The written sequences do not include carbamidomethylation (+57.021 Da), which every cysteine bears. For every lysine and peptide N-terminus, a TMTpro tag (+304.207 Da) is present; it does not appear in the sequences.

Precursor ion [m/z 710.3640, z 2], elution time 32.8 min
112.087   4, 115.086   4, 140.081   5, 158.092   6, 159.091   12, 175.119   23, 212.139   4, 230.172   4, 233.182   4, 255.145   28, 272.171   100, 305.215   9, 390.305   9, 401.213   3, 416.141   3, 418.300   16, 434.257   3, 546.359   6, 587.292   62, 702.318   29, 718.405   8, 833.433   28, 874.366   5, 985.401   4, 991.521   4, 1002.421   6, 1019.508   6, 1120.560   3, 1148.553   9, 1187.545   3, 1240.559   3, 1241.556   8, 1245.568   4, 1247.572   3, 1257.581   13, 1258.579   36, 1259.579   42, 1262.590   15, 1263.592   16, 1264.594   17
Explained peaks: 175.119 (y1); 272.171 (y2); 401.213 (y3); 587.292 (y4); 702.318 (y5); 874.366 (y7); 1002.421 (y8); 418.300 (b1); 546.359 (b2); 718.405 (b4); 833.433 (b5); 1019.508 (b6); 1148.553 (b7); 158.092 (y1-NH3); 255.145 (y2-NH3); 985.401 (y8-NH3); 390.305 (a1); 991.521 (a6); 1120.560 (a7); 416.141 (internal-QGDD); 112.087 (immonium R-NH3); 159.091 (immonium W); 305.215 (cleaved tag)
Putative peptide: IQGDDWEPR (confidence 99%)
Modifications: only the fixed ones
Chemical formula: C56[13C]7H95N15[15N]2O20
Monoisotopic mass: 1418.7115 Da
Bonds covered: 7 of 8
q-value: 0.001
Protein match: BAG family molecular chaperone regulator 3 (BAG3, O95817)
Residues: 250-258
Organism: Homo sapiens
Precursor neutral mass: 1418.713 Da

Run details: The biological material was derived from Homo sapiens. The sample: material: cells. Digested with trypsin. Note that fragmentation was by HCD.